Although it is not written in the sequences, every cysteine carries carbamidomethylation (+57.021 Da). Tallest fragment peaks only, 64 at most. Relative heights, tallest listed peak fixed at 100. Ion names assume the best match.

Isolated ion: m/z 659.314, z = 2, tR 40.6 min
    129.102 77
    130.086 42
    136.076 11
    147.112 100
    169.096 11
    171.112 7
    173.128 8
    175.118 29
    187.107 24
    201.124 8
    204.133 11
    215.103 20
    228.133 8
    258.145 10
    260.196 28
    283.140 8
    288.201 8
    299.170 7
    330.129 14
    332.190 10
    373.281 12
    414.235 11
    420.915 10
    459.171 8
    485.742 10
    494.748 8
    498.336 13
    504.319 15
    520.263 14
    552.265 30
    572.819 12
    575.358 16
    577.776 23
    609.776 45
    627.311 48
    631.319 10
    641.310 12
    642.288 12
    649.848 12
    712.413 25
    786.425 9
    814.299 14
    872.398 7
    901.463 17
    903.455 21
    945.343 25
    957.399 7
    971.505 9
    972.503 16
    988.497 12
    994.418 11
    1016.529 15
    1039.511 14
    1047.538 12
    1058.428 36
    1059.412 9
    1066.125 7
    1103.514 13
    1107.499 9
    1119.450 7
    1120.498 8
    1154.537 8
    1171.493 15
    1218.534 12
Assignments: 147.112 is y1 | 260.196 is y2 | 373.281 is y3 | 504.319 is y4 | 575.358 is y5 | 712.413 is y6 | 988.497 is y8 | 494.748 is y8^2 | 1103.514 is y9 | 552.265 is y9^2 | 1218.534 is y10 | 609.776 is y10^2 | 215.103 is b2 | 330.129 is b3 | 459.171 is b4 | 814.299 is b7 | 945.343 is b8 | 1058.428 is b9 | 1171.493 is b10 | 129.102 is y1-H2O | 130.086 is y1-NH3 | 485.742 is y8-H2O^2 | 520.263 is y9-CH4SO^2 | 577.776 is y10-CH4SO^2 | 187.107 is a2 | 627.311 is parent-CH4SO^2
Top candidate: VDDEM(ox)HAMLIK
Est. probability: 0.99
Molecular formula: C55H92N14O19S2
Share of listed intensity explained: 62%
Bonds covered: 10 of 10
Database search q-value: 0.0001
Precursor neutral mass: 1316.613 Da

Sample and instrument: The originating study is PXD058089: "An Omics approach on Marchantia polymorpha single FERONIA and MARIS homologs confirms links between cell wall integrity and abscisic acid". The sample under study is from Marchantia polymorpha. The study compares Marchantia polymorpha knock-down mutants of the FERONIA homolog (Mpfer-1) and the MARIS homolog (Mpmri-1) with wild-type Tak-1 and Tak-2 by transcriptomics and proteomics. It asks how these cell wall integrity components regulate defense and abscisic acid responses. Sample conditions: run type: fraction series; material: thallus with rhizoids; pooled conditions: Tak-1, Tak-2, Mpfer-1, Mpmri-1; extract: strong cation exchange fractionation; fraction: SCX fraction 5. The protein sample was treated with trypsin for digestion. Measured on Q Exactive Plus (HCD).